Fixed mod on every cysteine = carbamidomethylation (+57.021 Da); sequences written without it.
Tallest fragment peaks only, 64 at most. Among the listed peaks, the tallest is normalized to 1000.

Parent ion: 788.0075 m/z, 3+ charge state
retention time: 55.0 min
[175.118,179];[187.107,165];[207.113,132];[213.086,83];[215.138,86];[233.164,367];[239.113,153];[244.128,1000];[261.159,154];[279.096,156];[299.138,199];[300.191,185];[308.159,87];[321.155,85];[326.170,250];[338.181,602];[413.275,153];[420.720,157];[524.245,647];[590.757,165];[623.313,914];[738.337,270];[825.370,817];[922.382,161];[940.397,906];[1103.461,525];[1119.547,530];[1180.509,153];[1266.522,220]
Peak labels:
y1 175.118
a2 233.164
b2 261.159
internal YD 279.096
y2-NH3 321.155
y2 338.181
y4 524.245
y5 623.313
y6 738.337
y7 825.370
y8-H2O 922.382
y8 940.397
y9 1103.461
y10 1266.522
What it could be:
1. FIYNQEETAYYDSDVGEYR	99%
PTMs: none | Molecular formula: C106H144N24O38 | Precursor mass error: -2.8 ppm | Share of listed intensity explained: 63% | Backbone bonds with an ion: 10 of 18 | From protein: MHC class II antigen (BoLA-DQB, A0A7S7YP19) | Residues: 25-43 | Species: Bos taurus | Precursor neutral mass: 2361.001 Da | Residues the ladder does not order: F1-I2, Y3-A9, G16-E17

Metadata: Sampled organism(s): Bos taurus. The sample: strain: TBL20 (BL20 infected with Theileria annulata Hissar); material: extracellular vesicles from culture supernatant; treatment: Theileria annulata infection; time: 12 hours conditioning; medium: RPMI with 20% EV-depleted fetal calf serum; extract: ultracentrifugation EV pellet, tryptic digest. Protease: trypsin. Data acquired on Q Exactive.